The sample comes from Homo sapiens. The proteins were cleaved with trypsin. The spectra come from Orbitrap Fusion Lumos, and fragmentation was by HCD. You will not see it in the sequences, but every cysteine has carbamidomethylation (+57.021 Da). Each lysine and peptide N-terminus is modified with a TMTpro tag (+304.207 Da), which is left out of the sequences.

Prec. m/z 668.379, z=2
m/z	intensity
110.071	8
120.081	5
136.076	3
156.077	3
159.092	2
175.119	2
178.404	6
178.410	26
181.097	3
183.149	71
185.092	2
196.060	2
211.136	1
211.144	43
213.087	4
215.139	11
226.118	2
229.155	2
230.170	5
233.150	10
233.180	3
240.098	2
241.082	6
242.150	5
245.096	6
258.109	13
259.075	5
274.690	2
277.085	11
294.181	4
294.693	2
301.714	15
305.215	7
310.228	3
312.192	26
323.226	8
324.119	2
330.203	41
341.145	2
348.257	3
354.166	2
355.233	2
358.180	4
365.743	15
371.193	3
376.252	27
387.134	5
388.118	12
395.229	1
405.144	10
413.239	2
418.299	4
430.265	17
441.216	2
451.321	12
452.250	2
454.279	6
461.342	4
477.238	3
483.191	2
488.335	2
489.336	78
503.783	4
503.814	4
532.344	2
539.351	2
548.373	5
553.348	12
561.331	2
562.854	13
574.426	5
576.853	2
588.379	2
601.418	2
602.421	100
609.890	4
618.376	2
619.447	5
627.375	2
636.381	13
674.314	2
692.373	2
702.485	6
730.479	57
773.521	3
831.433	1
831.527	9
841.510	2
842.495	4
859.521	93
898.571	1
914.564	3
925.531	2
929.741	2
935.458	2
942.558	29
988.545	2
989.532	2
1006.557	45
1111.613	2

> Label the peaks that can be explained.
183.149,int. PL-CO
211.144,int. PL
215.139,y2-H2O
233.150,y2
240.098,int. QE-H2O
242.150,int. LQ
245.096,int. M[Oxidation]P
258.109,int. QE
259.075,int. EM[Oxidation]-H2O
277.085,int. EM[Oxidation]
305.215,whole tag
312.192,y3-H2O
330.203,y3
348.257,a1
355.233,int. LLQ
358.180,int. M[Oxidation]PL
371.193,int. LQE
376.252,b1
387.134,int. QEM[Oxidation]-H2O
405.144,int. QEM[Oxidation]
413.239,y4-CH4SO
461.342,a2
477.238,y4
489.336,b2
574.426,a3
602.421,b3
636.381,prec-CH4SO(2+)
702.485,a4
730.479,b4
831.527,a5
841.510,b5-H2O
842.495,b5-NH3
859.521,b5
942.558,b6-CH4SO
988.545,b6-H2O
989.532,b6-NH3
1006.557,b6

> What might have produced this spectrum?
ALLQEM[Oxidation]PLT (0.99)

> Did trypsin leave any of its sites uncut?
It has none.

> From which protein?
RNA-binding protein RO60 (RO60, P10155), residues 271 to 279.

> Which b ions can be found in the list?
b1, b2, b3, b4, b5 and b6.